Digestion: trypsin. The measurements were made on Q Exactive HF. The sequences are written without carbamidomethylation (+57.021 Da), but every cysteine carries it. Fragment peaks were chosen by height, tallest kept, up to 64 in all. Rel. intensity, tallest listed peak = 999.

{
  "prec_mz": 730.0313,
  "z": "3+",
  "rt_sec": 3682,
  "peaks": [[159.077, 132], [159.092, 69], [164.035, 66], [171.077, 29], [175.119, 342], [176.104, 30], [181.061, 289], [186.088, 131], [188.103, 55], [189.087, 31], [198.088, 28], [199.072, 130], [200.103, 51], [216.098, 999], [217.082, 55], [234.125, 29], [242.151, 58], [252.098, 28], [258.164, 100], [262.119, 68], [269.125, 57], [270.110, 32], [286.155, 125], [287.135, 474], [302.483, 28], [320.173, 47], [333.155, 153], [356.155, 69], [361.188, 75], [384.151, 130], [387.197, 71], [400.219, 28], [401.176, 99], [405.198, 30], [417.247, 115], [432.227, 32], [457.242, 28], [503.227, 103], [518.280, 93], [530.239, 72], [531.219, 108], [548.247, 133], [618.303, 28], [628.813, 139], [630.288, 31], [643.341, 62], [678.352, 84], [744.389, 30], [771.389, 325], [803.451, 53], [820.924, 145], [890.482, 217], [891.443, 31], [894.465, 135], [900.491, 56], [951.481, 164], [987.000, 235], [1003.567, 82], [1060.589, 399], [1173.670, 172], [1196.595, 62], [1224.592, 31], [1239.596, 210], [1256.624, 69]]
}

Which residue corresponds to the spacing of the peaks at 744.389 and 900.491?
The step is 156.102; arginine (R) has residue mass 156.101 and matches it.

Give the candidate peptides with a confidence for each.
SQANFVWVPSGDRTPELER [near certain]

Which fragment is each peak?
159.092 -> imm W; 175.119 -> y1; 186.088 -> AN internal; 188.103 -> a2; 198.088 -> b2-18; 199.072 -> b2-17; 200.103 -> QA internal; 216.098 -> b2; 234.125 -> NF-28 internal; 262.119 -> NF internal; 269.125 -> b3-18; 270.110 -> b3-17; 286.155 -> y2-18; 287.135 -> b3; 333.155 -> ANF internal; 361.188 -> NFV internal; 384.151 -> b4-17; 400.219 -> y3-17; 401.176 -> b4; 417.247 -> y3; 432.227 -> ANFV internal; 530.239 -> b5-18; 531.219 -> b5-17; 548.247 -> b5; 628.813 -> y11^2; 630.288 -> b6-17; 643.341 -> y5; 678.352 -> y12^2; 744.389 -> y6; 771.389 -> y13^2; 820.924 -> y14^2; 894.465 -> y15^2; 900.491 -> y7; 951.481 -> y16^2; 987.000 -> y17^2; 1239.596 -> y11-17; 1256.624 -> y11
Probable second peptide in the scan: SAQLGLSTAIIEEK (2+, m/z 730.40): 159.077 -> b2; 405.198 -> y3; 457.242 -> b5; 518.280 -> y4; 803.451 -> y7; 890.482 -> y8; 1003.567 -> y9; 1060.589 -> y10; 1173.670 -> y11